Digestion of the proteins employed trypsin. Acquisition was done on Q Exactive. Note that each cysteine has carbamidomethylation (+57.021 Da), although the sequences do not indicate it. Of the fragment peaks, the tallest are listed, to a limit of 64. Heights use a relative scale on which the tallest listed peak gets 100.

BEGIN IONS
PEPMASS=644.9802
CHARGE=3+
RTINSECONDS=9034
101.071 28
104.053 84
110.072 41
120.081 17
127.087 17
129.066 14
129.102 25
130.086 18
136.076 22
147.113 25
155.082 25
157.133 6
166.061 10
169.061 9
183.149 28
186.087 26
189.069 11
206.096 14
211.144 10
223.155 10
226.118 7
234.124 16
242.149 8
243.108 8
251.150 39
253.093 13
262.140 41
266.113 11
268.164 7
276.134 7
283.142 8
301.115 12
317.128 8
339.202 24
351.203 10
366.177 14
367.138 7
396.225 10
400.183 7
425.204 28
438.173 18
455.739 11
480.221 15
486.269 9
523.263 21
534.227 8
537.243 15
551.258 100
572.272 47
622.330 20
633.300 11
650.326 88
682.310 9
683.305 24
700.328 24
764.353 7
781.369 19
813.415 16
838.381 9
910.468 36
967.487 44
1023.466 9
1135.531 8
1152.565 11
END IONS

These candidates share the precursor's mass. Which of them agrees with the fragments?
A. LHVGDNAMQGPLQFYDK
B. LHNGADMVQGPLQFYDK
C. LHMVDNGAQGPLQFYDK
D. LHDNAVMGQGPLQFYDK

D, which is LHDNAVMGQGPLQFYDK. Matched b and y ions: 12 for A, 12 for B, 12 for C and 19 for D.

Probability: 99%
Fragment annotation: 101.071 [immonium Q]; 104.053 [immonium M]; 110.072 [immonium H]; 120.081 [immonium F]; 127.087 [internal GP-CO]; 129.102 [y1-H2O]; 130.086 [y1-NH3]; 136.076 [immonium Y]; 147.113 [y1]; 155.082 [internal GP]; 183.149 [internal PL-CO]; 186.087 [internal NA]; 189.069 [internal MG]; 211.144 [internal PL]; 223.155 [a2]; 242.149 [internal LQ]; 243.108 [internal GQG]; 251.150 [b2]; 253.093 [internal HD]; 262.140 [y2]; 268.164 [internal GPL]; 276.134 [b5²⁺]; 283.142 [internal QGP]; 301.115 [internal DNA]; 317.128 [internal MGQ]; 339.202 [internal PLQ]; 366.177 [b3]; 367.138 [internal HDN]; 396.225 [internal QGPL]; 400.183 [internal DNAV]; 425.204 [y3]; 438.173 [internal HDNA]; 455.739 [y7²⁺]; 480.221 [b4]; 486.269 [internal PLQF]; 523.263 [a5]; 534.227 [b5-NH3]; 551.258 [b5]; 572.272 [y4]; 622.330 [a6]; 633.300 [b6-NH3]; 650.326 [b6]; 683.305 [y5-NH3]; 700.328 [y5]; 781.369 [b7]; 813.415 [y6]; 838.381 [b8]; 910.468 [y7]; 967.487 [y8]; 1023.466 [b10]; 1135.531 [y10-NH3]; 1152.565 [y10]